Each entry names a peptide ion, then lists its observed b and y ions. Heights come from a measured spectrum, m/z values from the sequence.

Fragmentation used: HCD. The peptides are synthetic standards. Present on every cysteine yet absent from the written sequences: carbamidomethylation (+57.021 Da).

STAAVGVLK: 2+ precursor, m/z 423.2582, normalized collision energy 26
147.113	5	y1
189.087	29	b2
260.124	5	b3
260.197	9	y2
329.218	2	y7 2+
331.161	5	b4
359.265	2	y3
379.742	4	y8 2+
416.287	17	y4
515.355	22	y5
586.392	40	y6
657.429	100	y7
758.477	3	y8

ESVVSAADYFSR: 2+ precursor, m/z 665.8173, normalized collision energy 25
175.119	1	y1
217.082	6	b2
262.151	4	y2
316.150	26	b3
409.219	5	y3
415.219	11	b4
458.712	1	y8 2+
502.251	2	b5
508.246	4	y9 2+
557.780	2	y10 2+
572.283	9	y4
573.288	3	b6
644.325	1	b7
687.310	15	y5
758.347	34	y6
759.352	10	b8
829.384	34	y7
916.416	100	y8
1015.484	42	y9
1114.553	5	y10

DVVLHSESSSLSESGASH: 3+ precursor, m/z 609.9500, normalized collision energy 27
156.077	59	y1
215.103	17	b2
243.109	17	y2
314.146	3	y3
314.171	5	b3
326.177	2	b6 2+
337.641	8	y7 2+
371.167	24	y4
394.183	5	y8 2+
434.214	5	b8 2+
458.199	54	y5
521.246	4	b10 2+
564.314	6	b5
577.788	6	b11 2+
587.242	30	y6
621.304	10	b12 2+
674.274	100	y7
701.297	5	y14 2+
757.852	3	b15 2+
780.389	8	b7
787.358	12	y8
807.374	12	y16 2+
867.421	10	b8
874.390	5	y9
954.453	6	b9
1041.485	20	b10
1154.569	3	b11

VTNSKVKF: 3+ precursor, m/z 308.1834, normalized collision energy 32
166.086	89	y1
201.123	5	b2
294.181	100	y2
304.692	10	y5 2+
361.713	11	y6 2+
393.250	29	y3
521.345	22	y4
530.293	23	b5
608.377	65	y5
722.420	20	y6

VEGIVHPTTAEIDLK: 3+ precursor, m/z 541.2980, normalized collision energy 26
147.113	4	y1
229.118	26	b2
260.197	14	y2
286.140	3	b3
375.224	1	y3
399.224	1	b4
488.308	2	y4
494.271	5	y9 2+
562.801	10	y10 2+
567.793	1	b11 2+
612.335	5	y11 2+
635.351	2	b6
668.877	2	y12 2+
688.388	6	y6
697.388	100	y13 2+
761.909	43	y14 2+
789.435	2	y7
890.483	1	y8
987.536	19	y9
1124.595	2	y10
1134.579	5	b11
1247.663	1	b12

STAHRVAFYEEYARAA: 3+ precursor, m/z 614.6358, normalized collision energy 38
161.092	48	y2
189.087	32	b2
276.150	5	y5 2+
277.146	44	b5 2+
317.193	21	y3
326.680	38	b6 2+
362.198	79	b7 2+
388.230	56	y4
397.183	6	b4
435.733	31	b8 2+
517.264	10	b9 2+
551.294	100	y5
553.284	27	b5
581.786	7	b10 2+
646.307	4	b11 2+
652.353	9	b6
680.336	100	y6
723.390	49	b7
791.892	43	y13 2+
809.379	92	y7
827.410	61	y14 2+
870.458	39	b8
877.934	6	y15 2+
972.442	40	y8
1033.521	8	b9
1119.510	15	y9
1162.564	5	b10
1190.548	9	y10
1289.616	8	y11
1291.607	3	b11